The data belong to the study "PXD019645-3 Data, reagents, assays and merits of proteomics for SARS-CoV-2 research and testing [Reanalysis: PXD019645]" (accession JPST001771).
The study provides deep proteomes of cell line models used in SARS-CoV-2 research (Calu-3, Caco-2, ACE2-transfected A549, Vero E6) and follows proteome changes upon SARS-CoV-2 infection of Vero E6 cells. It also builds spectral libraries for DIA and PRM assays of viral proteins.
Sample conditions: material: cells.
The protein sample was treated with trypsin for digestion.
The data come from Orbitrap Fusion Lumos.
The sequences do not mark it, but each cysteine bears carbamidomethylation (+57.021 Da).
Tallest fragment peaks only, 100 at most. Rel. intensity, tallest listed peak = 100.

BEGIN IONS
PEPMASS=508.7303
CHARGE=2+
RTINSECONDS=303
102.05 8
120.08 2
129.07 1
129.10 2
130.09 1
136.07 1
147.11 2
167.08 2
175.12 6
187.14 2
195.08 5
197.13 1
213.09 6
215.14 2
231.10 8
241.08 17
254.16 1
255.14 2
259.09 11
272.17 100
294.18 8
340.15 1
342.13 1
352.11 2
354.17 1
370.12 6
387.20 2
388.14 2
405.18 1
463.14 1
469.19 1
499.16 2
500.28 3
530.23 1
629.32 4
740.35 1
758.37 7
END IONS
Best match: EEEELDPR
P(correct): 0.99
Mods: none
Formula: C41H65N11O19
Observed mass: 1015.446 Da
Interpreted peaks: 272.17 is y2 | 241.08 is b2-H2O | 259.09 is b2 | 102.05 is a1 | 231.10 is a2 | 758.37 is y6 | 213.09 is internal-DP | 370.12 is b3-H2O | 175.12 is y1 | 629.32 is y5 | 500.28 is y4 | 255.14 is y2-NH3 | 388.14 is b3 | 387.20 is y3 | 499.16 is b4-H2O | 254.16 is y2-H2O | 740.35 is y6-H2O